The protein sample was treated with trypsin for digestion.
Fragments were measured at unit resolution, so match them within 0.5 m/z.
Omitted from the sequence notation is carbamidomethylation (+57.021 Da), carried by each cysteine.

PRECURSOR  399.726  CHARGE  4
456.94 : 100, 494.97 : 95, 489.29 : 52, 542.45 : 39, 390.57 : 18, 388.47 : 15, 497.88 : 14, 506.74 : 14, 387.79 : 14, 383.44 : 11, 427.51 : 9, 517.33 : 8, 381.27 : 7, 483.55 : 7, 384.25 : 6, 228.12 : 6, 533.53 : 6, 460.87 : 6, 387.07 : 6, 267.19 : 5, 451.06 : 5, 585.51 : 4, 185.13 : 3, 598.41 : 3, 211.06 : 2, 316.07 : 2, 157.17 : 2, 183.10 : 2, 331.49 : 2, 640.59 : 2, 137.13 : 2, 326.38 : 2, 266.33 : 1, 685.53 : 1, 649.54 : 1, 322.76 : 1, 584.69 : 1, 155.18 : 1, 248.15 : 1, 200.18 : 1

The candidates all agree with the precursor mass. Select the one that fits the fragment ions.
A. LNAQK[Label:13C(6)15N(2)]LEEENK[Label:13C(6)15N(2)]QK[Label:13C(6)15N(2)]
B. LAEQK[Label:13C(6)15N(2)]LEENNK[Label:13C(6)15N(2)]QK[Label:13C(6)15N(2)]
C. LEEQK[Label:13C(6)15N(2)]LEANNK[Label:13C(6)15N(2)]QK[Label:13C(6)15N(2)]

Option A. The b and y ions that match come to 13 for A, 6 for B and 4 for C.

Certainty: confident
Assigned peaks: y4 (533.53), y7^2+ (460.87), y8^2+ (517.33), y9^2+ (585.51), b2 (228.12), b4 (427.51), y12-H2O^3+ (489.29)